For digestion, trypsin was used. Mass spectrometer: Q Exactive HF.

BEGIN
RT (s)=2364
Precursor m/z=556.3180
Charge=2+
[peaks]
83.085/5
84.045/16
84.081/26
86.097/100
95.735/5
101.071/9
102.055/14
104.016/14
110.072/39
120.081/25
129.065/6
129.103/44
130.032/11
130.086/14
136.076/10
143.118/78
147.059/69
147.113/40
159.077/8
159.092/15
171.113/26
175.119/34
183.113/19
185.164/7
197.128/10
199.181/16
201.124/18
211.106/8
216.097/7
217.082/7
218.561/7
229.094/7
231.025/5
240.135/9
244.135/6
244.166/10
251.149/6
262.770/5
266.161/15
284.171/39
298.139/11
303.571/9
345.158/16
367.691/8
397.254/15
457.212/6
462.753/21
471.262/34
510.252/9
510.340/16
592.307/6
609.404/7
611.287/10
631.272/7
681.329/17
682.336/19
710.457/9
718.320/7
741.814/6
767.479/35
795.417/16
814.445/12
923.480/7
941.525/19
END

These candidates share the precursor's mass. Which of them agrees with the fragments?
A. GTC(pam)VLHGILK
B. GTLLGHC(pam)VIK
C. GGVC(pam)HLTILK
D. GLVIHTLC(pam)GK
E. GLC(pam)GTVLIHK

Chosen: E (GLC(pam)GTVLIHK). The counts of b and y ions that match are 3 for A, 2 for B, 1 for C, 5 for D and 11 for E.

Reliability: firm
Peak assignments:
ion	m/z
Imm-K-NH3	84.081
Imm-L/I	86.097
Imm-H	110.072
y1-H2O	129.103
y1-NH3	130.086
a2	143.118
y1	147.113
GT internal	159.077
b2	171.113
TV-H2O internal	183.113
TV internal	201.124
IH internal	251.149
y2-H2O	266.161
y2	284.171
b3	345.158
y3	397.254
y8-NH3++	462.753
y8++	471.262
y4	510.340
y5	609.404
y6	710.457
y7	767.479
y8	941.525